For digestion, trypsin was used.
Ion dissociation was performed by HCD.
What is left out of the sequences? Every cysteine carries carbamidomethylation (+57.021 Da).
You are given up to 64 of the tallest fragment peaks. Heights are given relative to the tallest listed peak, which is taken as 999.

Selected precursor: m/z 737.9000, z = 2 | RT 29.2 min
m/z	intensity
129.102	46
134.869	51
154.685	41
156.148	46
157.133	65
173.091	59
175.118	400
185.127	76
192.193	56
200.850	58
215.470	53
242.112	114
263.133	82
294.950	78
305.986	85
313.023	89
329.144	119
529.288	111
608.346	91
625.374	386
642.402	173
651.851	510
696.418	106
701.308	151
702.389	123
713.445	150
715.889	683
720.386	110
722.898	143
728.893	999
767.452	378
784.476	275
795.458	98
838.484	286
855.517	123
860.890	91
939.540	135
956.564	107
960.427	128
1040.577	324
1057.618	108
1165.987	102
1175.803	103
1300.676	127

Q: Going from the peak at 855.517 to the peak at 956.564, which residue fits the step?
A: A gap of 101.047 fits threonine (T), residue mass 101.048.

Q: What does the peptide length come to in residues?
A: 15 amino acid residues.

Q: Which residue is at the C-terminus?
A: R (arginine).

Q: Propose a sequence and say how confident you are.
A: ATSSATTAAAPTLRR
Estimated probability: 99%

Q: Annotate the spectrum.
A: 175.118 is y1, 642.402 is y5, 713.445 is y6, 784.476 is y7, 855.517 is y8, 956.564 is y9, 1057.618 is y10, 608.346 is y12^2, 651.851 is y13^2, 702.389 is y14^2, 173.091 is b2, 1300.676 is b14, 625.374 is y5-NH3, 696.418 is y6-NH3, 767.452 is y7-NH3, 838.484 is y8-NH3, 939.540 is y9-NH3, 1040.577 is y10-NH3, 242.112 is b3-H2O, 329.144 is b4-H2O, 728.893 is parent-H2O^2

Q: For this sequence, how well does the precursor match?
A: The m/z calculates to 737.9023, so the error is -3.1 ppm.